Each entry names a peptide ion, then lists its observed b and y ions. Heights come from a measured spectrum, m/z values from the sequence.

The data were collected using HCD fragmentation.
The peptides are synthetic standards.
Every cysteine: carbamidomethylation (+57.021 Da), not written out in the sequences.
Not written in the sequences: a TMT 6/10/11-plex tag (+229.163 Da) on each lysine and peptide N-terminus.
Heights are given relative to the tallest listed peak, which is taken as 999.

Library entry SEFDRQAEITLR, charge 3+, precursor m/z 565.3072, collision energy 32
175.119 999 y(1)
288.203 80 y(2)
389.251 120 y(3)
432.724 390 b(5) 2+
446.245 380 b(2)
493.791 879 y(8) 2+
496.754 80 b(6) 2+
502.335 330 y(4)
532.272 70 b(7) 2+
551.304 70 y(9) 2+
593.313 210 b(3)
596.793 789 b(8) 2+
624.838 260 y(10) 2+
631.377 260 y(5)
653.335 400 b(9) 2+
689.360 80 y(11) 2+
702.414 400 y(6)
703.859 809 b(10) 2+
708.340 819 b(4)
760.401 609 b(11) 2+
830.473 440 y(7)

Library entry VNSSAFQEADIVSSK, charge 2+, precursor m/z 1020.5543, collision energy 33
329.239 679 b(1)
376.276 869 y(1)
443.282 340 b(2)
463.308 460 y(2)
530.314 260 b(3)
550.340 999 y(3)
617.346 380 b(4)
649.408 490 y(4)
688.383 529 b(5)
762.492 689 y(5)
835.451 500 b(6)
948.556 340 y(7)
963.510 310 b(7)
1077.599 240 y(8)
1092.552 260 b(8)
1163.589 160 b(9)
1205.657 130 y(9)
1278.616 370 b(10)
1352.726 70 y(10)
1391.700 120 b(11)

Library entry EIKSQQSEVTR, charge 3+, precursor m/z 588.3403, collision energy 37
175.119 999 y(1)
276.167 80 y(2)
359.213 250 b(1)
375.235 130 y(3)
415.281 130 b(3) 2+
472.297 90 b(2)
522.826 310 b(5) 2+
586.856 320 b(6) 2+
591.310 150 y(5)
630.372 410 b(7) 2+
646.362 150 y(9) 2+
694.893 909 b(8) 2+
702.904 240 y(10) 2+
719.368 120 y(6)
744.427 240 b(9) 2+
794.951 350 b(10) 2+
847.427 100 y(7)
934.459 180 y(8)

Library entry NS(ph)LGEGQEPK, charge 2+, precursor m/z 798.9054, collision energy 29
344.213 220 b(1)
376.276 100 y(1)
473.328 999 y(2)
511.211 120 b(2)
602.371 130 y(3)
624.296 20 b(3)
681.317 40 b(4)
730.430 60 y(4)
787.451 300 y(5)
810.360 140 b(5)
867.381 20 b(6)
916.494 60 y(6)
973.515 200 y(7)
995.440 50 b(7)
1086.599 150 y(8)
1124.482 150 b(8)

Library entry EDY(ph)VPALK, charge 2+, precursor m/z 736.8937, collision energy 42
359.213 330 b(1)
376.276 689 y(1)
474.240 999 b(2)
489.360 320 y(2)
560.397 90 y(3)
657.450 759 y(4)
717.269 480 b(3)
756.518 60 y(5)
816.338 230 b(4)
913.391 30 b(5)
984.428 60 b(6)
999.548 20 y(6)
1097.512 30 b(7)
1114.575 10 y(7)

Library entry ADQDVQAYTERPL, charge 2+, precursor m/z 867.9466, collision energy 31
229.155 375 y(2)
301.207 250 b(1)
385.256 250 y(3)
416.234 749 b(2)
659.320 874 b(4)
660.333 125 y(11) 2+
753.873 999 b(11) 2+
758.388 250 b(5)
849.446 125 y(7)
886.447 250 b(6)
957.484 250 b(7)
977.505 125 y(8)
1076.573 500 y(9)
1120.547 125 b(8)
1319.659 375 y(11)